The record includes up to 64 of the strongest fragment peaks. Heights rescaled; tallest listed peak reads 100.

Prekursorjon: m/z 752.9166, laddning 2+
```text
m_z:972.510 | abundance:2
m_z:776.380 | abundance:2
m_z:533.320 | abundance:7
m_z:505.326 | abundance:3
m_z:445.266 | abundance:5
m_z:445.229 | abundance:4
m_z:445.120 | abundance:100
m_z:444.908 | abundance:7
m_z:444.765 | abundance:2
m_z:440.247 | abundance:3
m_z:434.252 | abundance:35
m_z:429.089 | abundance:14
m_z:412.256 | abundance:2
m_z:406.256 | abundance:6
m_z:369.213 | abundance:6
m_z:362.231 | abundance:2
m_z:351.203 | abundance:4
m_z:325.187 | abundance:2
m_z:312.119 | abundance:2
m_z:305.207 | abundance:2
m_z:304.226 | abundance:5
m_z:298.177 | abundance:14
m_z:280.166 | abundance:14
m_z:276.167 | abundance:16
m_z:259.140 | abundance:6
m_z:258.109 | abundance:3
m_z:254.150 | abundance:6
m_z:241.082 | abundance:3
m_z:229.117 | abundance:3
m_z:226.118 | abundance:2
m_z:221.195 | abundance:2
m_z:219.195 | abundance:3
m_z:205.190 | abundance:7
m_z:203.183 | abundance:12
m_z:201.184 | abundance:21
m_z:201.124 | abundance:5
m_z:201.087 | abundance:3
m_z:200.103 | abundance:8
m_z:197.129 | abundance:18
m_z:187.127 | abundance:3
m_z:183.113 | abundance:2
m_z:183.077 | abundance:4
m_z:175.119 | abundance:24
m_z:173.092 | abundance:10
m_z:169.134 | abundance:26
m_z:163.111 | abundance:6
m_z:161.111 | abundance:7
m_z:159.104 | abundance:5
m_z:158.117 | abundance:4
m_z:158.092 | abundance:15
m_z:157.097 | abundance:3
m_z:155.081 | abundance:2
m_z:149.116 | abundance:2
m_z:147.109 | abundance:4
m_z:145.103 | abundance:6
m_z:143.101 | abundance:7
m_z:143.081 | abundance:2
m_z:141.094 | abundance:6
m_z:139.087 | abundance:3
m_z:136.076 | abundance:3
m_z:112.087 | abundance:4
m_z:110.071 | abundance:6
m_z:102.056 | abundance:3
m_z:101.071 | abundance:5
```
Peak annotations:
  175.119 y1
  276.167 y2
  776.380 y7
  972.510 y9
  434.252 b1
  533.320 b2
  158.092 y1-NH3
  259.140 y2-NH3
  406.256 a1
  505.326 a2
  280.166 int. PVT-H2O
  298.177 int. PVT
  369.213 int. PVTA
  440.247 int. PVTAA
  101.071 Imm-Q
  102.056 Imm-E
  112.087 Imm-R-NH3
  305.207 tag ion
Suggested sequence: [iTRAQ8plex]-EVPVTAAQETR [secure, 99%]
Modifications: an iTRAQ 8-plex tag on the N-terminus | Error: -0.9 ppm | Explained intensity: 32% | Backbone bonds with an ion: 5 of 10 | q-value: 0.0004

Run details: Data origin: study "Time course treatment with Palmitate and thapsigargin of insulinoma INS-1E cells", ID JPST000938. The sample under study is from Rattus rattus. enzyme=trypsin. Setup: LTQ Orbitrap Velos, HCD.